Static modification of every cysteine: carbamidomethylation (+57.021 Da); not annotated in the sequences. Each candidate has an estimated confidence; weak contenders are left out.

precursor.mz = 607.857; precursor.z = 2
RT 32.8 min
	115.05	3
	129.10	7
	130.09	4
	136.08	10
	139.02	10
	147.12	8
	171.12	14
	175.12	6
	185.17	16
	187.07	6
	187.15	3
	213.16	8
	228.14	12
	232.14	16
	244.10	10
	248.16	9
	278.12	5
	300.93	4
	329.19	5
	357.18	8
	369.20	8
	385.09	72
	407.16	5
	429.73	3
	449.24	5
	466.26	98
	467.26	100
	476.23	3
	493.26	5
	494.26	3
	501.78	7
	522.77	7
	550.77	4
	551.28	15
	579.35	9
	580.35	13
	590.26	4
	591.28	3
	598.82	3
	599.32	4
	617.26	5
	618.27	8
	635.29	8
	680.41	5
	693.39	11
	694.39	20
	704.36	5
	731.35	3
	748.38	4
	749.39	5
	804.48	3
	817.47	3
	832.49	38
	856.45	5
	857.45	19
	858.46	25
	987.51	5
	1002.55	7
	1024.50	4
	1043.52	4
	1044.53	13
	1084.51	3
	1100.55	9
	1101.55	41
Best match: LVANHGVLYTK
Confidence: confident
Competing matches: none close
Modifications: none
Molecular formula: C56H91N15O15
Calculated monoisotopic mass: 1213.6819 Da
Intensity explained: 24%
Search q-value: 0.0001
Organism: Carnobacterium maltaromaticum
Measured neutral mass: 1213.699 Da
Order not fixed by the main ion series: L1-V2, G6-L8
Peak labels: 129.10 = y1-H2O, 130.09 = y1-NH3, 136.08 = immonium Y, 147.12 = y1, 185.17 = a2, 213.16 = b2, 248.16 = y2, 466.26 = y8²⁺, 493.26 = y9-NH3²⁺, 501.78 = y9²⁺, 680.41 = y6, 804.48 = b8, 817.47 = y7, 1002.55 = y9
Probably mixed in: IGGEYNIPHGR [z=2] - 171.12 = b2, 175.12 = y1, 228.14 = b3, 232.14 = y2, 357.18 = b4, 369.20 = y3, 579.35 = y5, 693.39 = y6, 856.45 = y7

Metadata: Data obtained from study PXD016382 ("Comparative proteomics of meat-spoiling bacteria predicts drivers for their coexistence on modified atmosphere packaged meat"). The sample: material: bacterial cells; medium: meat simulation medium; time: exponential growth phase. The protein sample was treated with trypsin for digestion. Note that the data were acquired on Q Exactive HF-X with HCD fragmentation.